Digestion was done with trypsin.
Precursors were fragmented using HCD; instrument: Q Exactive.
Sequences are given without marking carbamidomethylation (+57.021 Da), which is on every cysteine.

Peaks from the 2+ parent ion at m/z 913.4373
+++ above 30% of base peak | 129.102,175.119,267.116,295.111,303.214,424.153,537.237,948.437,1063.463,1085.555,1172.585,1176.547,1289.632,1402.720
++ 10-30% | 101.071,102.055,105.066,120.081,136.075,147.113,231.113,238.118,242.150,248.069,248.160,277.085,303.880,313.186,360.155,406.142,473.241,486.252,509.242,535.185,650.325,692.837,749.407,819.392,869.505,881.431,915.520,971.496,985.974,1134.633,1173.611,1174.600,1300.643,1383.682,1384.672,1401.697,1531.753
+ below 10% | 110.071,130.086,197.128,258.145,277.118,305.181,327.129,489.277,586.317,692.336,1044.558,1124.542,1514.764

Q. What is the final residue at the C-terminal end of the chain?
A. Arginine, symbol R.

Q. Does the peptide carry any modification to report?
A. Yes, the peptide is modified: oxidation on M1.

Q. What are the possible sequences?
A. {"M(ox)FEILLDENSEADKR": "99%"}

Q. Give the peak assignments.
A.
102.055	imm(E)
120.081	imm(F)
175.119	y1
231.113	b2-64
267.116	a2
277.118	FE internal
295.111	b2
303.214	y2
360.155	b3-64
406.142	b3-18
424.153	b3
473.241	b4-64
489.277	y4
509.242	a4
537.237	b4
650.325	b5
819.392	y7
881.431	precursor-64^2
948.437	y8
1063.463	y9
1176.547	y10
1289.632	y11
1402.720	y12
1531.753	y13

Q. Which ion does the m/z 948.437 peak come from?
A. That's y8 at m/z 948.437, in other words the last 8 residues (ENSEADKR), charge 1+.

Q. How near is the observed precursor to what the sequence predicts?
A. Against the calculated m/z of 913.4355, the error is +2.0 ppm.

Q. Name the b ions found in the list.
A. b2, b3, b4 and b5.

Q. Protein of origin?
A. Protein unc-45 homolog B (UNC45B, Q8IWX7), residues 141 to 155.